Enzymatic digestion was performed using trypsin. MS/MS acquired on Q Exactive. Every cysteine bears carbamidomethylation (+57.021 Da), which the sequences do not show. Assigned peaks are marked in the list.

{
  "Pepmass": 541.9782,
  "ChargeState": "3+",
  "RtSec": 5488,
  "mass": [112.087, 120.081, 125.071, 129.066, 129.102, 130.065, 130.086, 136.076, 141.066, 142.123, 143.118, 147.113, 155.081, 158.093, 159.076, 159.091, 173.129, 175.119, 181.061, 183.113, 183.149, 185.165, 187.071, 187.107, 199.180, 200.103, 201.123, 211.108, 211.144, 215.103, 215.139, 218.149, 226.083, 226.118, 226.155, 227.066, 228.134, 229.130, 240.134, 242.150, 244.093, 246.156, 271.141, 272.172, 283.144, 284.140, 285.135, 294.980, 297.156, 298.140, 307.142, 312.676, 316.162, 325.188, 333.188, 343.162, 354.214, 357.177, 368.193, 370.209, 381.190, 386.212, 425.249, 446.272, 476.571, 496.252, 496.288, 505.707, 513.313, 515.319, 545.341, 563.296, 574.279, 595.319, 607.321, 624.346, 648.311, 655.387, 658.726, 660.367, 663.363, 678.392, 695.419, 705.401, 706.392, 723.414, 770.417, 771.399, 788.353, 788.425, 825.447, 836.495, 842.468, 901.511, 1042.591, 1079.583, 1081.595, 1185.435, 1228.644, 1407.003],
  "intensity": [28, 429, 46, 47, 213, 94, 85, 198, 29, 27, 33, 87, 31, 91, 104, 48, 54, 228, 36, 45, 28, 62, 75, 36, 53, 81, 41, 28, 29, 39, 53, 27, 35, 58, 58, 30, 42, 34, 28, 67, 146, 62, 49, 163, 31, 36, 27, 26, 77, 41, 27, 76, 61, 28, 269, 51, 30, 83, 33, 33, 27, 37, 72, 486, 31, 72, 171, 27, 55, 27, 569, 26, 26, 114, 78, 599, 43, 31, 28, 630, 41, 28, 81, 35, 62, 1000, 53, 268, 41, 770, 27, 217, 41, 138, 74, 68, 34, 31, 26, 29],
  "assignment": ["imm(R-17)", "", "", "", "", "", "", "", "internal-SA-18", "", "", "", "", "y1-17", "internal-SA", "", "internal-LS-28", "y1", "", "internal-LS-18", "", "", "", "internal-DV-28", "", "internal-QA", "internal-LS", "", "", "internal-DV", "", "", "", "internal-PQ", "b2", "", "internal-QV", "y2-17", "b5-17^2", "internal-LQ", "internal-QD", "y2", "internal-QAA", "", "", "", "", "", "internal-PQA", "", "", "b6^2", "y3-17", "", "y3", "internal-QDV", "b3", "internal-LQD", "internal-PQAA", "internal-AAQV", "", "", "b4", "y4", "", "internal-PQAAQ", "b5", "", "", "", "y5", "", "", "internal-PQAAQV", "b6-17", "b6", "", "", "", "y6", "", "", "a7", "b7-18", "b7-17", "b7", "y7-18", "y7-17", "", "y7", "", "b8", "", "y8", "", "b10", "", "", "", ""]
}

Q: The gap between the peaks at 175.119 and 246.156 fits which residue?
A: The difference is 71.037, which corresponds to alanine (A), residue mass 71.037.

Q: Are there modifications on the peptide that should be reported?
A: No, there is none to report.

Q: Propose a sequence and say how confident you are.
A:
  KPQAAQVLQDVLSAR (99%)

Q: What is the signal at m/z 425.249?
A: m/z: 425.249 | Ion: b4 | Description: the first 4 residues (KPQA), charge 1+